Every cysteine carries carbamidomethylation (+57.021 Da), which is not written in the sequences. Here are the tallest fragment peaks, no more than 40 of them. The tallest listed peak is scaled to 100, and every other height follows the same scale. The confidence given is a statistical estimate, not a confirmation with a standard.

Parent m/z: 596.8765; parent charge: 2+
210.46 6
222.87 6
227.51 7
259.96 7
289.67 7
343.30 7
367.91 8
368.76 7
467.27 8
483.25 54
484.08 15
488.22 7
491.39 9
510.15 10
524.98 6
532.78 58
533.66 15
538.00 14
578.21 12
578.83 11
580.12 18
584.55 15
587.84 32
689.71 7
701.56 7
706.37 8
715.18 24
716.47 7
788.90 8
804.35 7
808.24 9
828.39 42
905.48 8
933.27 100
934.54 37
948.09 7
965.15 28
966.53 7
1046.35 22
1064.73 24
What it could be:
* KVHINIVEIK - 99%
Mods: none
Theoretical neutral mass: 1191.7339 Da
Precursor error: +3.8 ppm
Explained intensity: 57%
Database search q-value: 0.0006
Source protein: Small ribosomal subunit protein uS3 (rpsC, A0A2T5IP89)
Position in protein: 97-106
Protein's organism: Trichococcus patagoniensis
Neutral mass: 1191.738 Da
Residues the ladder does not order: N5-I6
Labelled peaks:
933.27	b8
532.78	y9 2+
483.25	y8 2+
828.39	y7
587.84	prec-H2O 2+
965.15	y8
715.18	y6
1046.35	b9
467.27	b8 2+
905.48	a8
259.96	y2
804.35	b7
488.22	y4

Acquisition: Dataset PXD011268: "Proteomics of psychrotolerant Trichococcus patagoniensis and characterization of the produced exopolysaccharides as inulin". The sample analysed here came from Trichococcus patagoniensis. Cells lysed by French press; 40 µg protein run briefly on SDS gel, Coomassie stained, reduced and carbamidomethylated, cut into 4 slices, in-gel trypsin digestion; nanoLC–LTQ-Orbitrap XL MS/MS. Recorded for this sample: strain: DSM 18806T; material: cells; treatment: growth at 0 °C; extract: French press lysate, in-gel tryptic digest; fraction: gel slice d. Proteolysis was carried out with trypsin. The fragmentation method was CID. The fragment scans are low resolution (about ±0.5 m/z).